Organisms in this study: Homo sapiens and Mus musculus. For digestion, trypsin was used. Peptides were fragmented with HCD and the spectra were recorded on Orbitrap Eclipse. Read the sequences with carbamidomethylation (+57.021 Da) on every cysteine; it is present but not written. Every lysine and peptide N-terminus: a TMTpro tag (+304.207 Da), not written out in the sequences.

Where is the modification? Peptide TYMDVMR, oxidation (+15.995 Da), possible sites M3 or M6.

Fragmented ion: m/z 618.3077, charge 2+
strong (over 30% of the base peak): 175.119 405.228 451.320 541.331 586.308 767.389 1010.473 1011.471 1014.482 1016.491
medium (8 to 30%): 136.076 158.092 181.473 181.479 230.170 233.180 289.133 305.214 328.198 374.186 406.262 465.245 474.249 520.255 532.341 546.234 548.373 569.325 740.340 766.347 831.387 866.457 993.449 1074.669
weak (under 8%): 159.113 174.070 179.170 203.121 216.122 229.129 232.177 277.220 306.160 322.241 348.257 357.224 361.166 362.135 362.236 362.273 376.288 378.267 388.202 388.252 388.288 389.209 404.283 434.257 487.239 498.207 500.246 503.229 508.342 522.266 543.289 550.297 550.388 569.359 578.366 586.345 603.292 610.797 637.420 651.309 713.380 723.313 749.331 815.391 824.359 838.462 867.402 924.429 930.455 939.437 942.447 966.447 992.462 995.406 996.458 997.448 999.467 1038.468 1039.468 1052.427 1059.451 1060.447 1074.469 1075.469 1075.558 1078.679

Localization to M3 is in line with y3 at 405.228, y4 at 520.255 and b4 at 831.387; localization to M6 is not. The site of modification is M3; the peptide is TYM[Oxidation]DVMR.

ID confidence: firm, 99%
Annotated peaks:
- imm. Y, 136.076
- y1-NH3, 158.092
- y1, 175.119
- y2-NH3, 289.133
- tag ion, 305.214
- y2, 306.160
- internal-M[Oxidation]DV, 362.135
- a1, 378.267
- y3-NH3, 388.202
- y3, 405.228
- b1, 406.262
- y4-NH3, 503.229
- y4, 520.255
- a2, 541.331
- b2, 569.325
- precursor-CH4SO++, 586.308
- y5-CH4SO, 603.292
- b4-CH4SO, 767.389
- b4, 831.387
- b5-CH4SO, 866.457
- b5, 930.455